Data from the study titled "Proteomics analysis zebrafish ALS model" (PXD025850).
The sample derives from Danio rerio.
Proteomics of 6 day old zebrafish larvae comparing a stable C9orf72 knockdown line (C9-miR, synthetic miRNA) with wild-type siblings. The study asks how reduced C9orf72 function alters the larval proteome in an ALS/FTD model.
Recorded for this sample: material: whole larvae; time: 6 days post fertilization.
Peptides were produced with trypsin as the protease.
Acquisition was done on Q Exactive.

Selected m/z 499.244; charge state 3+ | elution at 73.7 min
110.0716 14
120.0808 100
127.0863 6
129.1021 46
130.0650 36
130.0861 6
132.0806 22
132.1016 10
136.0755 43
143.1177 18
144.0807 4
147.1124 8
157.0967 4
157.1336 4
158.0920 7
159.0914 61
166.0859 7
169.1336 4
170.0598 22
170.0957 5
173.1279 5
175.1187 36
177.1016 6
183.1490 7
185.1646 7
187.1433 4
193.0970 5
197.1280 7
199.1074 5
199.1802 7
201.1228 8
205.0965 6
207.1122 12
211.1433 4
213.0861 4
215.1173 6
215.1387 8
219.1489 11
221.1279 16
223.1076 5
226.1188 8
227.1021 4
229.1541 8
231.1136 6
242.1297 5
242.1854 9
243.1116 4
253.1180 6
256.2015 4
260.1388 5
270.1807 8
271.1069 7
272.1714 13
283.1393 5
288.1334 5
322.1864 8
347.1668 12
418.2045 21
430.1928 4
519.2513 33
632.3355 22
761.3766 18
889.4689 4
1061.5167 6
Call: WTFGDKELTAGDR (0.99)
Mods: none
Cleavages seen: 9 of 12
Protein's organism: Danio rerio
Neutral mass: 1494.710 Da
Order not shown by the fragments: W1-T2, G4-D5, G11-D12
Annotation:
110.0716 14 unknown
120.0808 100 immonium F
127.0863 6 unknown
129.1021 46 unknown
130.0650 36 unknown
130.0861 6 unknown
132.0806 22 unknown
132.1016 10 unknown
136.0755 43 unknown
143.1177 18 unknown
144.0807 4 unknown
147.1124 8 unknown
157.0967 4 unknown
157.1336 4 unknown
158.0920 7 y(1)-NH3+
159.0914 61 immonium W
166.0859 7 unknown
169.1336 4 unknown
170.0598 22 unknown
170.0957 5 unknown
173.1279 5 unknown
175.1187 36 y(1)+
177.1016 6 unknown
183.1490 7 unknown
185.1646 7 unknown
187.1433 4 unknown
193.0970 5 unknown
197.1280 7 unknown
199.1074 5 unknown
199.1802 7 unknown
201.1228 8 unknown
205.0965 6 unknown
207.1122 12 unknown
211.1433 4 unknown
213.0861 4 unknown
215.1173 6 unknown
215.1387 8 unknown
219.1489 11 unknown
221.1279 16 unknown
223.1076 5 unknown
226.1188 8 unknown
227.1021 4 unknown
229.1541 8 unknown
231.1136 6 unknown
242.1297 5 unknown
242.1854 9 unknown
243.1116 4 unknown
253.1180 6 unknown
256.2015 4 unknown
260.1388 5 a(2)+
270.1807 8 unknown
271.1069 7 unknown
272.1714 13 unknown
283.1393 5 unknown
288.1334 5 b(2)+
322.1864 8 unknown
347.1668 12 y(3)+
418.2045 21 y(4)+
430.1928 4 internal GDKE
519.2513 33 y(5)+
632.3355 22 y(6)+
761.3766 18 y(7)+
889.4689 4 y(8)+
1061.5167 6 y(10)+